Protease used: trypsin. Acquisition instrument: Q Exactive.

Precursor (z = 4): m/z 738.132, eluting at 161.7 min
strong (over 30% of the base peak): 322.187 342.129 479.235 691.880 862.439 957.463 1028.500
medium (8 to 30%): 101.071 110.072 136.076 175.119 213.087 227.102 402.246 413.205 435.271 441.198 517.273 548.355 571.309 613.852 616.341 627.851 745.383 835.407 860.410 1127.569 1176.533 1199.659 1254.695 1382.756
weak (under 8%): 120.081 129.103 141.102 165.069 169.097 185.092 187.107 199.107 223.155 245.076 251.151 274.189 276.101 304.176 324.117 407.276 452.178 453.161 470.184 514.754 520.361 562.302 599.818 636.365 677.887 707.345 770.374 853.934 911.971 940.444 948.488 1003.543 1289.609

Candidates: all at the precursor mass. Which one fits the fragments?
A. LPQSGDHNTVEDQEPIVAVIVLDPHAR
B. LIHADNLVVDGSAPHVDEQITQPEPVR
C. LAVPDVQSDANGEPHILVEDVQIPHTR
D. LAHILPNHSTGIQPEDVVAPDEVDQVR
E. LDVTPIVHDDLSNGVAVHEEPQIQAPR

Result: D, LAHILPNHSTGIQPEDVVAPDEVDQVR.

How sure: 0.99
Matched peaks:
- 101.071: imm Q
- 110.072: imm H
- 141.102: internal AP-CO
- 169.097: internal AP
- 175.119: y1+
- 185.092: internal PD-CO
- 199.107: internal PE-CO
- 213.087: internal PD
- 223.155: internal HI-CO
- 227.102: internal PE
- 245.076: internal ED
- 251.151: internal HI
- 274.189: y2+
- 304.176: b3-H2O+
- 322.187: b3+
- 324.117: internal PED-H2O
- 342.129: internal PED
- 402.246: y3+
- 407.276: a4+
- 435.271: b4+
- 441.198: internal PEDV
- 479.235: y8++
- 514.754: y9++
- 517.273: y4+
- 520.361: a5+
- 548.355: b5+
- 562.302: b11-H2O++
- 571.309: b11++
- 616.341: y5+
- 627.851: b12++
- 691.880: b13++
- 745.383: y6+
- 853.934: b16-NH3++
- 860.410: y7+
- 862.439: b16++
- 911.971: b17++
- 940.444: y8-NH3+
- 957.463: y8+
- 1028.500: y9+
- 1127.569: y10+
- 1254.695: b12+
- 1382.756: b13+